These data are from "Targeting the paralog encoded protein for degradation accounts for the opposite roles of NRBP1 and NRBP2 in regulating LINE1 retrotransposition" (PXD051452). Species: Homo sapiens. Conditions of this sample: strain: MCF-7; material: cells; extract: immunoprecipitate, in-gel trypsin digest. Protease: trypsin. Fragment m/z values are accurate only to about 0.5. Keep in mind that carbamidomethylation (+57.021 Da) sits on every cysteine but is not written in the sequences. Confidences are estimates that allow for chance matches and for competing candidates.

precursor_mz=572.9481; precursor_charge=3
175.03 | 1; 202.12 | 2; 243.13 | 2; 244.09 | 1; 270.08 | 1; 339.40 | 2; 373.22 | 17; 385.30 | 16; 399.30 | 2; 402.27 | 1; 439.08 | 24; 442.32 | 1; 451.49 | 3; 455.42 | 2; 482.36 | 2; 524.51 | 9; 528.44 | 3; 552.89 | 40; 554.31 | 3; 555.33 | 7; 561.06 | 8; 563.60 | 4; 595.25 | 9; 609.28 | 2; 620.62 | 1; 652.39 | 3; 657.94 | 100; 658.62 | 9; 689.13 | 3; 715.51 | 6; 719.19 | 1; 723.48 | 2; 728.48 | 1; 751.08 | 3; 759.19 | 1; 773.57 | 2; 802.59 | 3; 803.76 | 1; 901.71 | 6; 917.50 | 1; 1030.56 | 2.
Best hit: ESADPLGAW(+31.99)LQDARR
Probability correct: 70%
Not ruled out: something unlisted - 30%
Precursor neutral mass: 1715.822 Da
Peak identities: 385.30 y(3)-NH3 or b(4)-H2O, 439.08 y(11)^3, 524.51 y(8)^2, 552.89 y(9)^2, 595.25 b(6)-H2O, 609.28 y(10)^2, 652.39 b(7)-H2O, 657.94 y(11)^2, 658.62 b(12)^2, 715.51 y(12)^2, 751.08 y(13)^2, 1030.56 y(8)-NH3